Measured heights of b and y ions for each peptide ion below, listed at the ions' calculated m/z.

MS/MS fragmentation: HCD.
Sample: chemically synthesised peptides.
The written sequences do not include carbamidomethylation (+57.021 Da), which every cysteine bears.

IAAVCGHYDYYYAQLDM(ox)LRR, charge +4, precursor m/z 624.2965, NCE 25
185.128,21 b2 / 256.166,5 b3 / 296.173,3 y4++ / 355.234,1 b4 /
509.777,1 y8++ / 591.308,2 y9++ / 660.640,2 y15+++ / 672.840,2 y10++ /
713.984,21 y16+++ / 747.007,18 y17+++ / 754.372,2 y11++ / 770.686,100 y18+++ /
774.022,2 b19+++ / 794.365,66 y19+++ / 811.885,2 y12++ / 893.417,4 y13++ /
961.946,1 y14++ / 990.457,4 y15++ / 1070.472,4 y16++

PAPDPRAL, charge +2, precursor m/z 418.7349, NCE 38
132.102,2 y1 / 169.097,11 b2 / 334.690,2 y6++ / 359.240,1 y3 /
456.293,100 y4 / 571.320,1 y5 / 668.373,2 y6 / 739.410,1 y7

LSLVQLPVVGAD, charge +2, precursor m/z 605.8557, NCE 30
134.045,57 y1 / 201.123,19 b2 / 205.082,47 y2 / 262.103,52 y3 /
314.207,18 b3 / 361.172,54 y4 / 413.276,18 b4 / 460.240,7 y5 /
541.334,44 b5 / 557.293,100 y6 / 654.419,49 b6 / 670.377,22 y7 /
751.471,10 b7 / 850.540,37 b8 / 1006.630,22 b10

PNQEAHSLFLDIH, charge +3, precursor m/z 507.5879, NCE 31
156.077,100 y1 / 212.103,18 b2 / 269.161,59 y2 / 322.674,2 y5++ /
339.154,21 b6++ / 340.162,7 b3 / 382.670,23 b7++ / 384.188,11 y3 /
439.212,7 b8++ / 469.204,6 b4 / 491.261,4 y8++ / 497.272,10 y4 /
512.746,6 b9++ / 526.780,4 y9++ / 540.241,9 b5 / 569.288,1 b10++ /
591.301,3 y10++ / 626.801,15 b11++ / 644.340,15 y5 / 655.330,4 y11++ /
677.300,4 b6 / 712.352,14 y12++ / 757.424,6 y6 / 764.332,3 b7 /
844.456,9 y7 / 877.416,3 b8 / 981.515,3 y8 / 1024.485,4 b9 /
1052.552,2 y9 / 1252.596,3 b11

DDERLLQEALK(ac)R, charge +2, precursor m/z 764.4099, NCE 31
175.119,6 y1 / 516.205,2 b4 / 529.346,4 y4 / 584.862,8 y9++ /
649.383,100 y10++ / 658.388,2 y5 / 706.896,21 y11++ / 742.373,1 b6 /
786.447,4 y6 / 870.432,1 b7 / 899.531,4 y7 / 999.474,3 b8 /
1012.615,5 y8 / 1070.511,2 b9 / 1183.595,3 b10 / 1353.701,3 b11

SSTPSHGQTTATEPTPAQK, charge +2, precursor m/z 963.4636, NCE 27
275.171,9 y2 / 443.261,50 y4 / 597.263,11 b6 / 641.362,46 y6 /
733.865,17 y14++ / 770.404,7 y7 / 782.343,7 b8 / 825.908,100 y16++ /
876.432,25 y17++ / 883.390,11 b9 / 890.411,9 b18++ / 942.489,11 y9 /
1043.537,9 y10 / 1055.475,7 b11 / 1144.584,14 y11 / 1285.566,29 b13 /
1329.664,26 y13 / 1483.666,25 b15